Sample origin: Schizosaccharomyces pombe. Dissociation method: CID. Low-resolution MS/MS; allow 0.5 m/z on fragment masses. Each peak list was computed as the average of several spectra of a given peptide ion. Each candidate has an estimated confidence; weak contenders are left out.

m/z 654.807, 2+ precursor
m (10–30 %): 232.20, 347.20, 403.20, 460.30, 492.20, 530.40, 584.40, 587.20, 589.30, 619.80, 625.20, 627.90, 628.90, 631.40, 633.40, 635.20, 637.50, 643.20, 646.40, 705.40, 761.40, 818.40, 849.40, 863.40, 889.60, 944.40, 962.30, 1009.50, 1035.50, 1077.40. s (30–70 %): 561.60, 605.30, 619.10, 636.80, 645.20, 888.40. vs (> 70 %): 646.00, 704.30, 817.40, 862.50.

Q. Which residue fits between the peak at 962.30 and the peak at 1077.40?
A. The gap amounts to 115.10; the matching residue is aspartate (D) at residue mass 115.03.

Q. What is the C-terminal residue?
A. R = arginine.

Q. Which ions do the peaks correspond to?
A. 232.20 = y_2 +GR | 347.20 = y_3 +D | 460.30 = y_4 +L | 589.30 = y_5 +E | 704.30 = y_6 +D | 817.40 = y_7 +L | 888.40 = y_8 +A | 1035.50 = y_9 +F | 561.60 = y_10^2 +S | 492.20 = b_5 | 605.30 = b_6 +L | 849.40 = b_8 +DE | 962.30 = b_9 +L | 1077.40 = b_10 +D | 403.20 = b_4-18 | 587.20 = b_6-18 | 944.40 = b_9-18 | 646.00 = p-18^2 | 705.40 = y_6 M+1 | 818.40 = y_7 M+1 | 889.60 = y_8 M+1

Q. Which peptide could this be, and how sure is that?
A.
* DASFALDELDGR: 0.99

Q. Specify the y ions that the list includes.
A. y2, y3, y4, y5, y6, y7, y8, y9 and y10.